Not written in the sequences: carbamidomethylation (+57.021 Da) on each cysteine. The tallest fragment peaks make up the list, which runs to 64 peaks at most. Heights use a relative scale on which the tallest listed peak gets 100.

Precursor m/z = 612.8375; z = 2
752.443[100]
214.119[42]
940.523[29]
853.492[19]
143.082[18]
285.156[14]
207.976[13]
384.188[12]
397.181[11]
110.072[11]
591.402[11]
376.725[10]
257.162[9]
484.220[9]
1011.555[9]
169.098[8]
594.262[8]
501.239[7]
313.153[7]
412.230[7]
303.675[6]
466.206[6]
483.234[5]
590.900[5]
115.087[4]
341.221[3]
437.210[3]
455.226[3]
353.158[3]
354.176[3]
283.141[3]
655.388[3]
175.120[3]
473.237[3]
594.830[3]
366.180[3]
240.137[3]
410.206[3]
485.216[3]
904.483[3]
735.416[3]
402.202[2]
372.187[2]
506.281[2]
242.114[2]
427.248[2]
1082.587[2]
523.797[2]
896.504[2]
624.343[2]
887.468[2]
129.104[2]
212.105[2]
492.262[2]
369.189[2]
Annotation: 341.221 [y3 +PPK] | 655.388 [y6 +ASR] | 752.443 [y7 +P] | 376.725 [y7++] | 853.492 [y8 +T] | 427.248 [y8++] | 940.523 [y9 +S] | 1011.555 [y10 +A] | 506.281 [y10++] | 1082.587 [y11 +A] | 143.082 [b2 +AA] | 214.119 [b3 +A] | 285.156 [b4 +A] | 372.187 [b5 +S] | 473.237 [b6 +T] | 129.104 [y1-H2O] | 735.416 [y7-NH3] | 354.176 [b5-H2O] | 455.226 [b6-H2O] | 115.087 [a2] | 257.162 [a4] | 169.098 [int PA] | 412.230 [int PASR]
Candidate sequences: {"AAAASTPASRPPK": "99%"}
Mods: none
Molecular formula: C52H89N17O17
Monoisotopic mass: 1223.6622 Da
Precursor mass error: -1.5 ppm
Bond coverage: 7 of 12
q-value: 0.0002

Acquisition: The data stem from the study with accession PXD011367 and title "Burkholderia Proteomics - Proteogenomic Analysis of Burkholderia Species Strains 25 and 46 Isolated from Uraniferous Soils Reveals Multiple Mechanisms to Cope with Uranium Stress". Species of origin: Burkholderia sp. H5.7(2011). Protease used: trypsin. Note that the instrument was Q Exactive.